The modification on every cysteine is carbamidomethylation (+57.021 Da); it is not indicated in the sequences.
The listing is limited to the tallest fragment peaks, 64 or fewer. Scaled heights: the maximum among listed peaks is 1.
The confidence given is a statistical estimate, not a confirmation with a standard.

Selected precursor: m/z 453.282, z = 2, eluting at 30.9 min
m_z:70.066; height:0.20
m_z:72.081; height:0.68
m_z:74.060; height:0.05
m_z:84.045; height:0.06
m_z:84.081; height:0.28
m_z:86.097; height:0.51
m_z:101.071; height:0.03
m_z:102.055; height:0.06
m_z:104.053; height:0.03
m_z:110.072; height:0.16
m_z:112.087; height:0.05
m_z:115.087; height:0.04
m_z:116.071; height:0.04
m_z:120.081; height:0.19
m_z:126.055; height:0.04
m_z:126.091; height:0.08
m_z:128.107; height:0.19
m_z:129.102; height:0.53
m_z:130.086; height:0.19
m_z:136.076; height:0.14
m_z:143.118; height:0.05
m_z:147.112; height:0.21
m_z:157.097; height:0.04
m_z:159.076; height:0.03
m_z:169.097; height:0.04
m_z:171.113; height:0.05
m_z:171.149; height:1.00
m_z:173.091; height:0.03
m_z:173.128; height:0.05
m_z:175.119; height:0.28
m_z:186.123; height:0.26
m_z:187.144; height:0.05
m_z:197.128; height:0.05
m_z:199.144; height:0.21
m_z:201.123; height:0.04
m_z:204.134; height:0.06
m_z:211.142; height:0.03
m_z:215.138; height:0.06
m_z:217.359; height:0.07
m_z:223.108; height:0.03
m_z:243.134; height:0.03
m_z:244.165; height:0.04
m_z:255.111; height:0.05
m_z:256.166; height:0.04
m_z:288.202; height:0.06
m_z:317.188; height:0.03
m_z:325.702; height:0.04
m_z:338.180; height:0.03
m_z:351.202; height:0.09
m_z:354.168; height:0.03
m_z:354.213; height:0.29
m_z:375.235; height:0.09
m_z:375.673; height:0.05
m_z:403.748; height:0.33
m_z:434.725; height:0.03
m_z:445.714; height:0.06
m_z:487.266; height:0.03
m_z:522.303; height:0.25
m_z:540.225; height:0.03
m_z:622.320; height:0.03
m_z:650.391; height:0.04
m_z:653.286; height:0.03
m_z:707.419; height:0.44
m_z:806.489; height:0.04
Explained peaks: y1 = 175.119, y2 = 288.202, y3 = 375.235, y4 = 522.303, y5²⁺ = 325.702, y6 = 707.419, y6²⁺ = 354.213, y7 = 806.489, y7²⁺ = 403.748, b2 = 199.144, b3 = 256.166, y5-NH3²⁺ = 317.188, a2 = 171.149, internal-VG-CO = 129.102, internal-VG = 157.097, internal-SI-CO = 173.128, internal-GK = 186.123, internal-SI = 201.123, imm. V = 72.081, imm. K-NH3 = 84.081, imm. L/I = 86.097, imm. R-NH3 = 112.087, imm. F = 120.081
Rank 1: VVGKFSIR
Probability correct: 99%
Molecular formula: C42H72N12O10 | Calculated monoisotopic mass: 904.5494 Da | Matched intensity: 68% | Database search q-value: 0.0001 | Protein's organism: Mus musculus | Observed mass: 904.549 Da

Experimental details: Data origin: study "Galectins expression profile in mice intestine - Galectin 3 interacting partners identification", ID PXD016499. Sample: Mus musculus. Conditions of this sample: strain: C57BL/6; material: jejunum enterocytes. Proteolysis: trypsin. The fragmentation method was HCD.